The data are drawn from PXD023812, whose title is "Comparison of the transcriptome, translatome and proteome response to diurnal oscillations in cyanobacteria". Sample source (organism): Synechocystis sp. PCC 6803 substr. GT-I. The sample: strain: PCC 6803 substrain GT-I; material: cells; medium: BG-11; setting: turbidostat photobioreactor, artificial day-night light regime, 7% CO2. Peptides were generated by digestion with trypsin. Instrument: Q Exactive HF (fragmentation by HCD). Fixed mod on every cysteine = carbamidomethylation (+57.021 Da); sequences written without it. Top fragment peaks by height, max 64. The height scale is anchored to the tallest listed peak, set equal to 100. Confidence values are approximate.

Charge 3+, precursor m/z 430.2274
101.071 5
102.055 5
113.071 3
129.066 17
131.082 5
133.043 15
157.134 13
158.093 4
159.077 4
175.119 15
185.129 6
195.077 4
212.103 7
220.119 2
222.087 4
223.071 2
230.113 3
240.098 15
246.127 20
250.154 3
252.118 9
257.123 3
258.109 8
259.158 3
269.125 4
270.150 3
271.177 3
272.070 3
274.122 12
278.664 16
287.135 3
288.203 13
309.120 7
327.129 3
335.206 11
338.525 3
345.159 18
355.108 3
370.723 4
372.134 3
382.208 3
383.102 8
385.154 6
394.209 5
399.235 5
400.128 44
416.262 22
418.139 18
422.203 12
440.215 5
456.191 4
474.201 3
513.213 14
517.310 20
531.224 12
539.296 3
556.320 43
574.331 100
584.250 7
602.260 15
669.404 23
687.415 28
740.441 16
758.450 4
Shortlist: {"EQCLALGTQLR": "99%"}
PTMs: only the fixed ones
Calculated mass: 1287.6605 Da
Intensity explained: 82%
From protein: Photosystem I reaction center subunit II (psaD, P19569)
Taxon: Synechocystis sp.
Identified fragments: 101.071 -> imm Q, 102.055 -> a1, 131.082 -> internal-GT-28, 133.043 -> imm C(cam), 157.134 -> internal-LA-28, 158.093 -> y1-17, 159.077 -> internal-GT, 175.119 -> y1, 185.129 -> internal-LA, 230.113 -> a2, 240.098 -> b2-18, 246.127 -> internal-CL-28, 250.154 -> y4-18^2, 258.109 -> b2, 259.158 -> y4^2, 269.125 -> internal-GTQ-18, 271.177 -> y2-17, 274.122 -> internal-CL, 278.664 -> y5-18^2, 287.135 -> internal-GTQ, 288.203 -> y2, 335.206 -> y6-18^2, 345.159 -> internal-CLA, 370.723 -> y7-18^2, 399.235 -> y3-17, 400.128 -> b3-18, 416.262 -> y3, 418.139 -> b3, 513.213 -> b4-18, 517.310 -> y4, 531.224 -> b4, 556.320 -> y5-18, 574.331 -> y5, 584.250 -> b5-18, 602.260 -> b5, 669.404 -> y6-18, 687.415 -> y6, 740.441 -> y7-18, 758.450 -> y7